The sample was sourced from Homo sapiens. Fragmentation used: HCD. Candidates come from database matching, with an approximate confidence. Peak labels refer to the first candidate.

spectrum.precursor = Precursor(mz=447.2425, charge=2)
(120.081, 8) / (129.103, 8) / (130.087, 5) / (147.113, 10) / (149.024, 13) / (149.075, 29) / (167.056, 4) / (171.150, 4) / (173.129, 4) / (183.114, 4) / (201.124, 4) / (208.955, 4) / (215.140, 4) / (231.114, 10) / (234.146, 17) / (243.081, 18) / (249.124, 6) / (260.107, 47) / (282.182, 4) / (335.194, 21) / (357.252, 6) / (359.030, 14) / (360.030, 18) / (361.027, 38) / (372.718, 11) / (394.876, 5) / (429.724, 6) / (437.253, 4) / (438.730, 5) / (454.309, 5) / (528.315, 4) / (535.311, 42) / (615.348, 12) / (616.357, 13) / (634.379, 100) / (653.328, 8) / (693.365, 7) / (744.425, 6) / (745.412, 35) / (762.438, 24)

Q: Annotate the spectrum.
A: 147.113 y1, 234.146 y2, 335.194 y3, 535.311 y5, 634.379 y6, 762.438 y7, 260.107 b2, 129.103 y1-H2O, 130.087 y1-NH3, 744.425 y7-H2O, 745.412 y7-NH3, 372.718 y7-H2O 2+, 243.081 b2-NH3, 438.730 parent-NH3 2+, 173.129 internal SL-CO, 183.114 internal SL-H2O, 201.124 internal SL, 215.140 internal LT

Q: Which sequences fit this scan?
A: MQVSLTSK (confidence 0.99)

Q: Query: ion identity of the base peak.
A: The ion observed at m/z 634.379 is y6. It represents the last 6 residues (VSLTSK), charge 1+.